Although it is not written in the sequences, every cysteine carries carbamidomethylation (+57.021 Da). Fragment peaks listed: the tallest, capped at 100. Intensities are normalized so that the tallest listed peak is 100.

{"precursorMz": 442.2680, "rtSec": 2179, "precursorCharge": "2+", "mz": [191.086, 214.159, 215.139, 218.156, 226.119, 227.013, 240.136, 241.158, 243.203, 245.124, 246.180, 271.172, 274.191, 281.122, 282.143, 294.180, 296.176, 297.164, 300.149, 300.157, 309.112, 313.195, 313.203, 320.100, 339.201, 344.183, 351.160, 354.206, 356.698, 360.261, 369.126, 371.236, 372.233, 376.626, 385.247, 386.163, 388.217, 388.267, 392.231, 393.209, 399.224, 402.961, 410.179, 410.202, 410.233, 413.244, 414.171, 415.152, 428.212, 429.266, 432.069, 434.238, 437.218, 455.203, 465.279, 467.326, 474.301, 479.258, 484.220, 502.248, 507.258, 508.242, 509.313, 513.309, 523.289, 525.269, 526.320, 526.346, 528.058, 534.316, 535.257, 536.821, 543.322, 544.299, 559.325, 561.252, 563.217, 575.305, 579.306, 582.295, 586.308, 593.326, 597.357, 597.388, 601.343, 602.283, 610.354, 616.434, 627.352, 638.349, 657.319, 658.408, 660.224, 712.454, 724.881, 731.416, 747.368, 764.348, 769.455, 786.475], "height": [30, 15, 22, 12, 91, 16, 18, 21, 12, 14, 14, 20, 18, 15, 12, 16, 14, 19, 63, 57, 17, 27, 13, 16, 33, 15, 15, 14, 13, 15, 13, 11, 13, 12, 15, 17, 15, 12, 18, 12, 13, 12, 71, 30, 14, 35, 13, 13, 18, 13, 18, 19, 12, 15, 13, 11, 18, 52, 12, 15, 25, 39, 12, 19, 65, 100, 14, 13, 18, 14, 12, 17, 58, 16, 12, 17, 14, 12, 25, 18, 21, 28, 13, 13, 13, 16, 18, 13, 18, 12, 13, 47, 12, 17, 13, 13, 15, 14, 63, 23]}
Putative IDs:
* PQLADLVK | 95%
Modifications: none | Elemental formula: C40H70N10O12 | Error: +4.5 ppm | Matched intensity: 29% | Cleavages seen: 6 of 7 | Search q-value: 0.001 | From protein: Glutamate--tRNA ligase (gltX, Q8XBN2) | Position in protein: 338-345 | Precursor neutral mass: 882.521 Da | Peptide ends: one end was not made by the enzyme | Stretches of unproven order: V7-K8
Marked peaks: y2 246.180, y4 474.301, y6 658.408, y7 786.475, b2 226.119, b3 339.201, b4 410.233, b5 525.269, b6 638.349, y7-NH3 769.455, b4-H2O 392.231, b4-NH3 393.209, b5-H2O 507.258, b5-NH3 508.242, a6 610.354, internal LAD 300.157, internal ADLV 399.224, internal QLAD 428.212

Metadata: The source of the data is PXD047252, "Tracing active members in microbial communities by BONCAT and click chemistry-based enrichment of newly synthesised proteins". Organisms in this study: Saccharomyces cerevisiae and Escherichia coli str. K-12 substr. W3110. Experimental condition: extract: newly synthesised protein eluate (amino acid-blocked streptavidin beads). Enzyme: trypsin. Data acquired on Bruker Daltonics timsTOF series.